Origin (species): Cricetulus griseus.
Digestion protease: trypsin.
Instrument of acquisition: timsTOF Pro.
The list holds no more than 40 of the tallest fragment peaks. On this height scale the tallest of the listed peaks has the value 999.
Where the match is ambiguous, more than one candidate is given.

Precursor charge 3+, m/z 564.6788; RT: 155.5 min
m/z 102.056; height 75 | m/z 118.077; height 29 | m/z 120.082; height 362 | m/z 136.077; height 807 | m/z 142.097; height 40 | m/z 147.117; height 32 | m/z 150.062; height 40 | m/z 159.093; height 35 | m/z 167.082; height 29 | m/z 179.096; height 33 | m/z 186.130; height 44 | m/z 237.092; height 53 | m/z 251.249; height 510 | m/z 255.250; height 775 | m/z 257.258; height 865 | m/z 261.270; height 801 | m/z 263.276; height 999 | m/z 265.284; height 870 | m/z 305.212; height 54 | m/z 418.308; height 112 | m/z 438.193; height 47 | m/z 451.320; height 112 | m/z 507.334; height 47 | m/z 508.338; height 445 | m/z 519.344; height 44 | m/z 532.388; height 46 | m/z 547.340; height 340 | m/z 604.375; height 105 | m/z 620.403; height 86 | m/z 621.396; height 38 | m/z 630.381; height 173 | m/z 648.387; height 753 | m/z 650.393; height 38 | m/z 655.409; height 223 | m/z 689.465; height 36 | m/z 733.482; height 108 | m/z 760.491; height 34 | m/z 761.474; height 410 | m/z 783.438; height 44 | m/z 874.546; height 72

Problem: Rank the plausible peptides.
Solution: [TMTpro]-LETILYFGK[TMTpro] 99%

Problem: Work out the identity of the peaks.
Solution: 102.056 E immonium | 120.082 F immonium | 136.077 Y immonium | 305.212 whole tag | 451.320 y1 | 508.338 y2 | 519.344 a2 | 547.340 b2 | 630.381 b3-H2O | 648.387 b3 | 655.409 y3 | 761.474 b4 | 874.546 b5